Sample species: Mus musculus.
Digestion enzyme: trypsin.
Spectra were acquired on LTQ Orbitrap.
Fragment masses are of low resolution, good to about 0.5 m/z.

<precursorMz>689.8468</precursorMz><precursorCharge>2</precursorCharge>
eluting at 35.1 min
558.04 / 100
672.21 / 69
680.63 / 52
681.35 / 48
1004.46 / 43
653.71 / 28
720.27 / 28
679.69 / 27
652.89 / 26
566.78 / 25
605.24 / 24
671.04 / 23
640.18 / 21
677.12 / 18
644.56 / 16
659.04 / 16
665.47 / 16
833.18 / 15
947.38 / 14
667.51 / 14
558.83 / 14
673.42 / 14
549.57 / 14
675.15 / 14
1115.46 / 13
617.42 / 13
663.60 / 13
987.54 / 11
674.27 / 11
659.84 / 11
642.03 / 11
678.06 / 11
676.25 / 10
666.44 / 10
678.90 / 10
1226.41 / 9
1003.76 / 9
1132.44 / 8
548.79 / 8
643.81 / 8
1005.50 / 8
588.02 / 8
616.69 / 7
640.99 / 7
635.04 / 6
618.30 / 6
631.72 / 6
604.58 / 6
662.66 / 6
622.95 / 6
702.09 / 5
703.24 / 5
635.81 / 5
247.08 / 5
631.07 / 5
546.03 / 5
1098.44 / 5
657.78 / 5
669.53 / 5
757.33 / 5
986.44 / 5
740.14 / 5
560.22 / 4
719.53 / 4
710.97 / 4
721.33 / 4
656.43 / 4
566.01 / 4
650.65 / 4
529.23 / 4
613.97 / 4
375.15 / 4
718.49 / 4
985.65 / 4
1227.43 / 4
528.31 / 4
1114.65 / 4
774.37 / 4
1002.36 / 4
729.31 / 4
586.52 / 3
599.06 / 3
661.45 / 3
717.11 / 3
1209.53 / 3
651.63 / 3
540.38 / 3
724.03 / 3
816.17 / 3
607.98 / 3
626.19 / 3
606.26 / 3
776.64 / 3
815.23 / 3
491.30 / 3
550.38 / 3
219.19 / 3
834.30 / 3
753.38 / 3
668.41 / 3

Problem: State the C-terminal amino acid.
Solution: K, that is, lysine.

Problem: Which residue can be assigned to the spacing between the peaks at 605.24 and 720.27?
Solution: For a gap of 115.03, the match is aspartate (D), with residue mass 115.03.

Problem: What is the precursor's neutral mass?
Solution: Using (m/z − 1.00728) × 2, the mass is 1377.679 Da.

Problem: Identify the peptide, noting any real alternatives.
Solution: VFQGNLDNNSHK[Label:13C(6)]
Conf.: almost certain

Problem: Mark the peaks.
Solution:
491.30 y4
605.24 y5
720.27 y6
947.38 y8
1004.46 y9
1132.44 y10
566.78 y10²⁺
640.18 y11²⁺
247.08 b2
375.15 b3
774.37 b7
1002.36 b9
1226.41 b11
986.44 y9-H2O
1115.46 y10-NH3
529.23 b5-NH3
757.33 b7-NH3
1209.53 b11-NH3
219.19 a2
680.63 parent-H2O²⁺
606.26 y5+i
721.33 y6+i
1005.50 y9+i
1227.43 b11+i

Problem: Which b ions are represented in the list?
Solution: b2, b3, b7, b9 and b11.